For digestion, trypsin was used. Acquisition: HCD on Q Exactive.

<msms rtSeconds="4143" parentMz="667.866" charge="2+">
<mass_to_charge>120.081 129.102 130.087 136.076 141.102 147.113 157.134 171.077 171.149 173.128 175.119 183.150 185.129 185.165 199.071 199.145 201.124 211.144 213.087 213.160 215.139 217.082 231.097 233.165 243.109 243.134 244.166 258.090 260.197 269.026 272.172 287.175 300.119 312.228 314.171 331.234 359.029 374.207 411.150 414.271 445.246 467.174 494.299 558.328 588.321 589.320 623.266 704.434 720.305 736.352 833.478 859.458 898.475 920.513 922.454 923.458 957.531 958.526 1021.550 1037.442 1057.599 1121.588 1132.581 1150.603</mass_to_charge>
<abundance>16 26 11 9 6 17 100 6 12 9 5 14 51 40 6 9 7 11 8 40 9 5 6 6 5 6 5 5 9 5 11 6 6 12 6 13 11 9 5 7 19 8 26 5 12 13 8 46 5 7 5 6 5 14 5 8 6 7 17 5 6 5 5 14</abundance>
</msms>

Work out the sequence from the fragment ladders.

Precursor at m/z 667.866 and 2+, hence neutral mass 1333.717 Da.

y series, read from the C-terminus, starting from water plus a proton (19.018):
y1 147.113: +128.095 = K
y2 260.197: +113.084 = L/I
y3 331.234: +71.037 = A
y4 494.299: +163.065 = Y
y6 704.434: +210.135 = possibly L/I + P
y7 833.478: +129.044 = E
y8 920.513: +87.035 = S
y9 1021.550: +101.037 = T
y10 1150.603: +129.053 = E
Remaining mass between the last y ion and MH+: 184.12 = possibly A + L/I

b series | from N-terminus | start H+ (1.007):
b2 185.129: +184.122 = possibly A + L/I
b3 314.171: +129.042 = E

So far the sequence reads <gap 184.122>ETSE<gap 210.135>YALK, with masses in place of the unread parts. L is written for L/I.

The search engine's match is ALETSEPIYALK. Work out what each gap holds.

184.122 Da is AL, whose residues add up to 184.121.
210.135 Da is PI, whose residues add up to 210.137.
The peptide's calculated mass is 1333.713 Da.

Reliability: secure, 99%
Fragment annotation: 129.102 y1-H2O | 130.087 y1-NH3 | 136.076 immonium Y | 147.113 y1 | 157.134 a2 | 183.150 internal-PI-CO | 185.129 b2 | 199.071 internal-SE-H2O | 211.144 internal-PI | 213.087 internal-ET-H2O | 215.139 internal-LE-CO | 217.082 internal-SE | 231.097 internal-ET | 243.134 internal-LE | 260.197 y2 | 314.171 b3 | 331.234 y3 | 374.207 internal-PIY | 445.246 internal-PIYA | 494.299 y4 | 558.328 internal-PIYAL | 704.434 y6 | 833.478 y7 | 920.513 y8 | 1021.550 y9 | 1132.581 y10-H2O | 1150.603 y10